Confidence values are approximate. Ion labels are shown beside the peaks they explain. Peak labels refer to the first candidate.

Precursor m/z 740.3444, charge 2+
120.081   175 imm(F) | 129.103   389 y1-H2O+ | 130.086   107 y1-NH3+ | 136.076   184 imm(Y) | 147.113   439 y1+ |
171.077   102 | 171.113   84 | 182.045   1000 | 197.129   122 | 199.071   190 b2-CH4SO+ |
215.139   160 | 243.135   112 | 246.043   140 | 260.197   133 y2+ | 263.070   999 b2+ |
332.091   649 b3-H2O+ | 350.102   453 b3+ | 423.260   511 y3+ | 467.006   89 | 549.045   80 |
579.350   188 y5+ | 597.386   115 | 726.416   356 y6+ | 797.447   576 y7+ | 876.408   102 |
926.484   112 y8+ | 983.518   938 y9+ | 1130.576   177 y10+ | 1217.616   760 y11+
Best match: DM[Oxidation]SFGEAFGVYIK - 99%
Modified residues: oxidation on M2
Calculated monoisotopic mass: 1478.6752 Da
Error: -0.6 ppm
Explained intensity: 78%
Bonds covered: 10 of 12
Source protein: Thiol peroxidase (tpx, P80864)
Organism: Bacillus subtilis
Measured neutral mass: 1478.674 Da

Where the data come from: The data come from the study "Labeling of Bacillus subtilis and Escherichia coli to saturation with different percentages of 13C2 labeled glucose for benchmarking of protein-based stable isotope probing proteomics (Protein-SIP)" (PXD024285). Species in the dataset: Escherichia coli and Bacillus subtilis subsp. subtilis 6051-HGW. Conditions of this sample: strain: ATCC 6051; material: cells; medium: Bacillus minimal medium with glucose; treatment: glucose-2-13C labeling; dose: 0% 13C2 glucose (natural abundance). Proteins were digested with trypsin. Which instrument and fragmentation? Q Exactive Plus and HCD.